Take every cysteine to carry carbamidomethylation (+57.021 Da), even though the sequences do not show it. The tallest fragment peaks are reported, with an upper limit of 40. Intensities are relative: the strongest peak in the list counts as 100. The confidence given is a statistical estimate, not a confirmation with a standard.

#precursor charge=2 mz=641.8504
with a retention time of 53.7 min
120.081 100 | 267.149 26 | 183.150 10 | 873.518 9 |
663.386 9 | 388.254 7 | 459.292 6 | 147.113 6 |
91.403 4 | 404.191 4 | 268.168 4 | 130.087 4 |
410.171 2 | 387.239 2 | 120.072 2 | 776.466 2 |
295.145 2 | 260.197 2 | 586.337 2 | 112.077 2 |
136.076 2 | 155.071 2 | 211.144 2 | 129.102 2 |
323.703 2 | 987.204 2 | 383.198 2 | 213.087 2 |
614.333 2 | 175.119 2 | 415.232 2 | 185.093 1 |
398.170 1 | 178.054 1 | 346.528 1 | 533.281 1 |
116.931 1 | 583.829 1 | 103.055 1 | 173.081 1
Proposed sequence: FFDPLGFAGAIK
Posterior probability: 90%
Modifications: none | Share of listed intensity explained: 84% | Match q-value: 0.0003 | Measured neutral mass: 1281.686 Da
Fragment assignments: 120.081 [Imm-F]; 129.102 [y1-H2O+]; 130.087 [y1-NH3+]; 147.113 [y1+]; 183.150 [int(PL-CO)]; 185.093 [int(DP-CO)]; 211.144 [int(PL)]; 213.087 [int(DP)]; 260.197 [y2+]; 267.149 [a2+]; 268.168 [int(PLG)]; 295.145 [b2+]; 388.254 [y4+]; 410.171 [b3+]; 415.232 [int(PLGF)]; 459.292 [y5+]; 663.386 [y7+]; 776.466 [y8+]; 873.518 [y9+]

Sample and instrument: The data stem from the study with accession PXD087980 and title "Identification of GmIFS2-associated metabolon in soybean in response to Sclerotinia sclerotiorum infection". This sample is of Glycine max origin. Conditions of this sample: strain: Williams 82; material: stem; genotype: GmIFS2-YFP transgenic; treatment: Sclerotinia sclerotiorum infection; extract: anti-GFP co-immunoprecipitation. Digested with trypsin. Instrument: Q Exactive.